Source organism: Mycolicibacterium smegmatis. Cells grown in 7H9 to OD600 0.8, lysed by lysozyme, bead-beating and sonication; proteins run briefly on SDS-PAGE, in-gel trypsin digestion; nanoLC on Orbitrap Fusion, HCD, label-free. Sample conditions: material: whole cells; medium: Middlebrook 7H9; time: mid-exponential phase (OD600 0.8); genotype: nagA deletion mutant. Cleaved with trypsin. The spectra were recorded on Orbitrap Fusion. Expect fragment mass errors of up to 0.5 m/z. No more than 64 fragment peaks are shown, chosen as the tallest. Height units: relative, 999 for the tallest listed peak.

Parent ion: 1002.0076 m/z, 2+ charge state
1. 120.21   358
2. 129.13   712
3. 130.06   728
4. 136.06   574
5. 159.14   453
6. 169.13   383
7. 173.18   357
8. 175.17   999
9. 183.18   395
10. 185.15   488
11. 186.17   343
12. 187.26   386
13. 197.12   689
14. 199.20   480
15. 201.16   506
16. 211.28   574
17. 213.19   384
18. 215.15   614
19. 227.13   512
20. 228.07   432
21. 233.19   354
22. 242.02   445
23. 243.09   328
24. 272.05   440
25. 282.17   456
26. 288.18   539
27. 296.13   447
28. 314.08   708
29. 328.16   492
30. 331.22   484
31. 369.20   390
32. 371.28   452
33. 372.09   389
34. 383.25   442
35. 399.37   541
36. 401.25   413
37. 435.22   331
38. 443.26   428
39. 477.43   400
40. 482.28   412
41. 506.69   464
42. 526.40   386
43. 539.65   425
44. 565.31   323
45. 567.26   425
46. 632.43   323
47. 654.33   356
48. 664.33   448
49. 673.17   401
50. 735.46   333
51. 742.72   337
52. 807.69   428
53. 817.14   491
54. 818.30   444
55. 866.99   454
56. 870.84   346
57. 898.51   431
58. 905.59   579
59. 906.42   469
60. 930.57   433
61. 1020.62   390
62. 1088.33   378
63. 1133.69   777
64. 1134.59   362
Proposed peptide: EIGAPTDSVLDGLAGFEGVR
How sure: highly likely
Theoretical neutral mass: 2002.0007 Da; Precursor error: -0.0 ppm; Explained intensity: 23%; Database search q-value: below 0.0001; Protein match: UDP-N-acetylmuramate--L-alanine ligase (murC, A0R015); Protein's organism: Mycolicibacterium smegmatis; Order not fixed by the main ion series: E1-A4, P5-V9, G12-L13, G15-E17, G18-V19
Ions assigned:
120.21 → imm F
175.17 → y1
215.15 → a2
282.17 → b3-H2O
331.22 → y3
371.28 → b4
664.33 → y6
735.46 → y7
817.14 → y16++
905.59 → y9
1020.62 → y10
1133.69 → y11
1134.59 → y11 isotope